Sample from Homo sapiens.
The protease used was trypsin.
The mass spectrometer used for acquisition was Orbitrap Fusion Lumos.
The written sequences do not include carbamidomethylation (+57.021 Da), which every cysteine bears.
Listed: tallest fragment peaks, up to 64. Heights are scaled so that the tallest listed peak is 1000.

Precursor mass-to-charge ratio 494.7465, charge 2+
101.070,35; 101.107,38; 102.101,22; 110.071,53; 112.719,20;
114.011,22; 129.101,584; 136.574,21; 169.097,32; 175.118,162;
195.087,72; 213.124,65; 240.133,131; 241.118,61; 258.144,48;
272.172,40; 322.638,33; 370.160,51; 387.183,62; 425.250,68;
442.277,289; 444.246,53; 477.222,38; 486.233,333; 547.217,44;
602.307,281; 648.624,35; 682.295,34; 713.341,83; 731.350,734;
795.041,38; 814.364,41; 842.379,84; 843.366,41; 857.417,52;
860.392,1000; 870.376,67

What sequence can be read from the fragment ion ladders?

The precursor sits at m/z 494.7465 with charge 2+, so the neutral mass is 987.478 Da.

y ions, from the C-terminus, starting at water plus a proton (19.018):
y1 175.118: +156.100 = R
y? 442.277: +267.159 = a gap, not read here
y? 602.307: +160.030 = C(+57.02)
y? 731.350: +129.043 = E
y? 860.392: +129.042 = E
Delta mass, final y ion to intact peptide (MH+): 128.09 = K

b series, N-terminal end first, starting from the mass of a proton (1.007):
b2 258.144: +257.137 = a gap (could be E + K, or R + T, in either order)
b3 387.183: +129.039 = E
b4 547.217: +160.034 = C(+57.02)

Result: KEEC(267.159 Da)R, incomplete where a mass is shown.

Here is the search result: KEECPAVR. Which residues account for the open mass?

The gap of 267.159 is PAV, calculated 267.158.
The peptide's calculated mass is 987.481 Da.

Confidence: confident, 99%
Assigned peaks: y1 175.118, y4 442.277, y5 602.307, y6 731.350, y7 860.392, b2 258.144, b3 387.183, b4 547.217, b5++ 322.638, y4-NH3 425.250, y6-H2O 713.341, y7-H2O 842.379, y7-NH3 843.366, b2-H2O 240.133, b2-NH3 241.118, b3-NH3 370.160, a1 101.107, p-NH3++ 486.233, internal PA 169.097